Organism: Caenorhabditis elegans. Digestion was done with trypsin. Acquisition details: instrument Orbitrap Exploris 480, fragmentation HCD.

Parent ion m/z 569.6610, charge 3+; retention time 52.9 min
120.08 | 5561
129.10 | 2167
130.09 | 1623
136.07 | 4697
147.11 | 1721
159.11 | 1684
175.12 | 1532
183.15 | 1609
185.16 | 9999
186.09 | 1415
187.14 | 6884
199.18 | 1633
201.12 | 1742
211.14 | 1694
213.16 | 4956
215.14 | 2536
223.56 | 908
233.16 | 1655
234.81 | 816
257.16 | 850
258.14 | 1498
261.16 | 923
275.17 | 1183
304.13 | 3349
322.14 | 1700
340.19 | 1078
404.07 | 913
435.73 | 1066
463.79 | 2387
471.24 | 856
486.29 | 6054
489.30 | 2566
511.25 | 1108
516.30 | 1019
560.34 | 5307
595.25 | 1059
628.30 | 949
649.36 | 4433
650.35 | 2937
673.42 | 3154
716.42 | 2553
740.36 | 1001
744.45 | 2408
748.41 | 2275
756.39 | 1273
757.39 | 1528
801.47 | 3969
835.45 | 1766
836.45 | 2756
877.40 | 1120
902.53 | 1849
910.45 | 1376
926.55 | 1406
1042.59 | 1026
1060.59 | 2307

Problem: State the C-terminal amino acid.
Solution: It is lysine (K).

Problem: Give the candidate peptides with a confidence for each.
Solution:
- IVSSFLGTTGALATLQK: secure

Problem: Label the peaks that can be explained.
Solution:
mz,ion
147.11,y1
275.17,y2
489.30,y4
560.34,y5
673.42,y6
744.45,y7
801.47,y8
902.53,y9
1060.59,y11
213.16,b2
129.10,y1-18
130.09,y1-17
257.16,y2-18
258.14,y2-17
1042.59,y11-18
185.16,a2
304.13,internal SSF-18
322.14,internal SSF
120.08,imm F